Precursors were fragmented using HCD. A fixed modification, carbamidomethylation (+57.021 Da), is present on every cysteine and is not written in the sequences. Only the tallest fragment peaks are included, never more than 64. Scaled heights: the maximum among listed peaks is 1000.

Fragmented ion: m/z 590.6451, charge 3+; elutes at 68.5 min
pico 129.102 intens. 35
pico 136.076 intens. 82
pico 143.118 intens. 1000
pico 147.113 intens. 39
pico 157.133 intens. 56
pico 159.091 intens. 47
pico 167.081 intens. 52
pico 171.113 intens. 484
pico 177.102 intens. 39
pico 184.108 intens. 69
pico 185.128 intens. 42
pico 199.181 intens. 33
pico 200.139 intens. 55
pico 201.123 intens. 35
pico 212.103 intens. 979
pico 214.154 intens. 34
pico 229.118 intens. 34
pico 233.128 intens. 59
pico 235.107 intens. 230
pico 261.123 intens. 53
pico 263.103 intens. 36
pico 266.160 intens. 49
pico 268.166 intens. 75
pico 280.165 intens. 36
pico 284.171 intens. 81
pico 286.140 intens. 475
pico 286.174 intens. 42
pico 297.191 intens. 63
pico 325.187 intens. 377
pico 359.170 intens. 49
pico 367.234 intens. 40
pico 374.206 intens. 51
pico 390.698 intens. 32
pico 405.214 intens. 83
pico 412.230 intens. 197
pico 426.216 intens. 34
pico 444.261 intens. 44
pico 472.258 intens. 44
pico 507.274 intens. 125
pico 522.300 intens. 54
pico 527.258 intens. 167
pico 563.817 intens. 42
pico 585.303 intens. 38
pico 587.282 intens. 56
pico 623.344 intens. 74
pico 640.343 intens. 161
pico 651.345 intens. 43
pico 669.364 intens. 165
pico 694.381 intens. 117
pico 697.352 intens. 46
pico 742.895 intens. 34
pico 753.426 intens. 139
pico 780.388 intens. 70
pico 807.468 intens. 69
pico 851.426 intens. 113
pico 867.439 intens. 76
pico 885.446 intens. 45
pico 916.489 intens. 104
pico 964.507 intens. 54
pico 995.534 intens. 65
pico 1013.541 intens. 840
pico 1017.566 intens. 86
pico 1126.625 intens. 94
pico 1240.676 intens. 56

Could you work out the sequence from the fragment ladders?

The precursor, m/z 590.6451 with charge state 3+, has neutral mass 1768.913 Da.

The y series goes from the C-terminus, and its starting value is water plus a proton (19.018):
y1 147.113: +128.095 = K
y2 284.171: +137.058 = H
y(n) 412.230: +128.059 = a gap consistent with Q, or A + G
y(n) 527.258: +115.028 = D
y(n) 640.343: +113.085 = L/I
y(n) 753.426: +113.083 = L/I
y(n) 916.489: +163.063 = Y
y(n) 1013.541: +97.052 = P
y(n) 1126.625: +113.084 = L/I
y(n) 1240.676: +114.051 = N
Between the last y ion and the whole peptide (MH+): 529.24 = unidentified residues

b series from the N-terminal end, starting value H+ (1.007):
b2 171.113: +170.106 = a gap consistent with A + V, or G + L/I
b3 286.140: +115.027 = D

Given the precursor mass, the b ion at 286.140 and the y ion at 1240.676 break bonds that are 244.11 apart: a gap consistent with F + P, or L/I + M

These singly charged ions give only part of the sequence: <gap 170.106>D<gap 244.11>NLPYLLD<gap 128.059>HK. L = Leu or Ile.

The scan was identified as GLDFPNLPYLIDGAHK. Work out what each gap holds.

170.106 Da is GL, whose residues add up to 170.106.
244.11 Da is FP, whose residues add up to 244.121.
128.059 Da is GA, whose residues add up to 128.059.
Its calculated mass is 1768.915 Da, and the precursor gives 1768.913.

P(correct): 99%
Fragment assignments:
- 143.118: a2+
- 212.103: internal-PN
- 1013.541: y9+
- 171.113: b2+
- 286.140: b3+
- 325.187: internal-PNL
- 235.107: internal-DF-CO
- 412.230: y4+
- 527.258: y5+
- 669.364: y12++
- 640.343: y6+
- 753.426: y7+
- 507.274: y9++
- 916.489: y8+
- 1126.625: y10+
- 136.076: imm. Y
- 284.171: y2+
- 184.108: internal-PN-CO
- 995.534: y9-H2O+
- 233.128: internal-PY-CO
- 1240.676: y11+
- 261.123: internal-PY
- 374.206: internal-LPY
- 266.160: y2-H2O+
- 359.170: internal-FPN
- 472.258: internal-FPNL
- 563.817: y10++
- 147.113: y1+
- 585.303: internal-PNLPY
- 263.103: internal-DF
- 129.102: y1-H2O+
- 201.123: internal-LD-CO
- 742.895: y13++
- 229.118: internal-LD